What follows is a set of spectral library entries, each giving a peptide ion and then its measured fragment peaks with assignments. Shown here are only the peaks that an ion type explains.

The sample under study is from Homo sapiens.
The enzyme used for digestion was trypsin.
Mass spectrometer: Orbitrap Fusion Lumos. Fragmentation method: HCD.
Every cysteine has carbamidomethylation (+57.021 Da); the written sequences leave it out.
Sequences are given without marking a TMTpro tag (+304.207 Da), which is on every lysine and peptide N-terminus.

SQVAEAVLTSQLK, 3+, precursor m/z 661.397
    [187.144, 31] [int(LT-CO)]
    [197.128, 47] [int(LT-H2O)]
    [201.087, 216] [int(AE)]
    [215.139, 88] [int(LT)]
    [216.098, 85] [int(SQ)]
    [272.124, 68] [int(AEA)]
    [300.155, 46] [int(VAE)]
    [305.214, 44] [tag ion]
    [392.247, 46] [b(1)]
    [451.320, 999] [y(1)]
    [520.305, 300] [b(2)]
    [564.404, 757] [y(2)]
    [602.349, 66] [b(3)-NH3]
    [619.373, 534] [b(3)]
    [674.451, 35] [y(3)-H2O]
    [675.436, 102] [y(3)-NH3]
    [690.410, 321] [b(4)]
    [692.463, 208] [y(3)]
    [779.494, 331] [y(4)]
    [819.453, 377] [b(5)]
    [863.516, 44] [y(5)-NH3]
    [880.542, 316] [y(5)]
    [890.490, 901] [b(6)]
    [975.614, 33] [y(6)-H2O]
    [989.558, 488] [b(7)]
    [993.625, 106] [y(6)]
    [1102.641, 92] [b(8)]
Estimated confidence: 99%

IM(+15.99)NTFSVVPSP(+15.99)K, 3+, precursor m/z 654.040
    [120.081, 817] [Imm-F]
    [282.688, 474] [y(2)^2+]
    [418.299, 575] [b(1)]
    [546.358, 195] [y(2)-H2O]
    [564.368, 999] [y(2)]
    [565.335, 377] [b(2)]
    [679.377, 307] [b(3)]
    [730.442, 243] [y(4)-H2O]
    [748.453, 766] [y(4)]
    [762.413, 312] [b(4)-H2O]
    [780.426, 438] [b(4)]
    [950.528, 150] [b(6)-CH4SO]
    [996.514, 688] [b(6)-H2O]
    [1014.523, 378] [b(6)]
    [1113.599, 199] [b(7)]
Estimated confidence: 90%

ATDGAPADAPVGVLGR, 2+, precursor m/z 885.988
    [175.119, 89] [y(1)]
    [305.214, 47] [tag ion]
    [348.257, 61] [a(1)]
    [376.252, 150] [b(1)]
    [477.300, 47] [b(2)]
    [592.327, 248] [b(3)]
    [649.348, 74] [b(4)]
    [692.390, 64] [a(5)]
    [697.436, 79] [y(7)]
    [720.385, 267] [b(5)]
    [768.473, 999] [y(8)]
    [876.984, 73] [precursor-H2O^2+]
    [883.500, 49] [y(9)]
    [1003.503, 249] [b(8)]
    [1051.589, 283] [y(11)]
    [1074.538, 114] [b(9)]
    [1179.647, 517] [y(13)]
    [1294.675, 56] [y(14)]
    [1395.722, 137] [y(15)]
Estimated confidence: 99%